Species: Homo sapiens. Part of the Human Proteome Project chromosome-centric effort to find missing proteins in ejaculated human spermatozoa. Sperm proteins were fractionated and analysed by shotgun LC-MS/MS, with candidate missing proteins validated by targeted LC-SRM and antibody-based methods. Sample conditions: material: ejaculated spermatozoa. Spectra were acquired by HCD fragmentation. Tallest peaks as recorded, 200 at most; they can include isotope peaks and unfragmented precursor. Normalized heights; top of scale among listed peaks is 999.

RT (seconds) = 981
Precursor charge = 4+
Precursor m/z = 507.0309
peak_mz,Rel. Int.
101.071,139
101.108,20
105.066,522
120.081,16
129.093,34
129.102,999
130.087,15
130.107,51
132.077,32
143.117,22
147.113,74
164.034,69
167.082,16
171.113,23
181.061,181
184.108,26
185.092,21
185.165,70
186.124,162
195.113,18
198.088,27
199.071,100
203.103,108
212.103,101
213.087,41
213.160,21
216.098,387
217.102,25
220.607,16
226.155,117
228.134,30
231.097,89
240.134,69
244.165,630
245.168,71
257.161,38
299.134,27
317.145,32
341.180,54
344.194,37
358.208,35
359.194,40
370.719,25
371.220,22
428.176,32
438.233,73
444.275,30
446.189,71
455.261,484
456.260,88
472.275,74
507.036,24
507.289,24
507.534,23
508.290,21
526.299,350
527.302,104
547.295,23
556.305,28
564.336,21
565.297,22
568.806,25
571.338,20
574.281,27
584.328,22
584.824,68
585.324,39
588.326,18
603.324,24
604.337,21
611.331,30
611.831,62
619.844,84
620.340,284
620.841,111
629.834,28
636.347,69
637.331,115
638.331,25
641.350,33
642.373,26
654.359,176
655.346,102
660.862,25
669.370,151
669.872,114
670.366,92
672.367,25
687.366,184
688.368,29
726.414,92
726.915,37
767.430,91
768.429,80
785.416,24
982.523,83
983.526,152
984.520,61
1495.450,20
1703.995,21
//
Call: SQTEKLVAGKSQ(+0.98)IQAPNPK (prob. 99%)
PTMs: deamidation on Q12
Protein match: Semenogelin-1 (SEMG1, P04279)
Protein positions: 376-394
Stretches of unproven order: S1-Q2, S11-Q12
Interpreted peaks:
y1-H2O 129.102
y2 244.165
y4 455.261
b2 216.098
y5 526.299
y12++ 620.340
b6 687.366
y6 654.359
int GK 186.124
y9 983.526
Imm-Q 101.071
y2-H2O 226.155
y6-NH3 637.331
y12++ isotope 620.841
int TE-CO 203.103
y5 isotope 527.302
int PN 212.103
b2-NH3 199.071
y14++ 726.414
y7 767.430
int TE 231.097
y7 isotope 768.429
y1 147.113
int TEKL 472.275
y4-NH3 438.233
y2 isotope 245.168
b4 446.189
int LV-CO 185.165
y11++ 584.824
y12-NH3++ 611.831
y3-NH3 341.180
y1-H2O isotope 130.107
int TE-H2O 213.087
int TEK 359.194
y11++ isotope 585.324
int AGK 257.161
y14++ isotope 726.915
int AGKS 344.194
y3 358.208
b4-H2O 428.176
b3 317.145
y4++ 228.134
y12-H2O++ 611.331
b6 isotope 688.368
y10++ 556.305
b12++ 629.834
b2-H2O 198.088
b5 574.281
b3-H2O 299.134
int PN-CO 184.108
b2 isotope 217.102
y6-NH3 isotope 638.331
y13-H2O++ 660.862
int VA 171.113
int VA-CO 143.117
int LV 213.160
Imm-K 101.108
y1-NH3 130.087